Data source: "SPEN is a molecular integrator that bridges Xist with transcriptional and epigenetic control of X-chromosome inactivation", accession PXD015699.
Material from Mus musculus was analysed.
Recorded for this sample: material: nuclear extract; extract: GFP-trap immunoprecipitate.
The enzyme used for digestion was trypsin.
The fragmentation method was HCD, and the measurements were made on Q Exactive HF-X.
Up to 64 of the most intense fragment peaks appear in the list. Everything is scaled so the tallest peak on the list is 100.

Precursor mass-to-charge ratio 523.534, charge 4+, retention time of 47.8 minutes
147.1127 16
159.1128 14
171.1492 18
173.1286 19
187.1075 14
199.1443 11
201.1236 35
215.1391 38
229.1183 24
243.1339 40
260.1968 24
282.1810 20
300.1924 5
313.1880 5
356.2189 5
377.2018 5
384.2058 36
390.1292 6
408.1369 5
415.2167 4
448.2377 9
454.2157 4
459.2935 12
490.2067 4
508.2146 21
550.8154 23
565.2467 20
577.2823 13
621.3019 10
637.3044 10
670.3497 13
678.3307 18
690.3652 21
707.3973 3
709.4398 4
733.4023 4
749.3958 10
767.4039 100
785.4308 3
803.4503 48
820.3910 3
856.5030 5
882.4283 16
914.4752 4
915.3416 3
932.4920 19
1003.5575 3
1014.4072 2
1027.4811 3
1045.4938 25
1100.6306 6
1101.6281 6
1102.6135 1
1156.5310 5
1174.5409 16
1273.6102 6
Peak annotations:
y1 +K: 147.1127
y4 +PSK: 459.2935
y6 +HL: 709.4398
y7 +F: 856.5030
y9 +PF: 1100.6306
y9^2+: 550.8154
y12^2+ +IAE: 707.3973
b5: 565.2467
b6 +L: 678.3307
y9 isotope: 1101.6281
Suggested sequence: NHQGQLIAEPFFHLPSKK
Confidence: 90%
PTMs: none | Matched intensity: 14% | Cleavages seen: 7 of 17 | Source protein: Protein polybromo-1 (Pbrm1, Q8BSQ9) | Protein positions: 398-415 | Species: Mus musculus | Stretches of unproven order: N1-Q5, I7-E9, P10-F11, H13-L14, P15-K17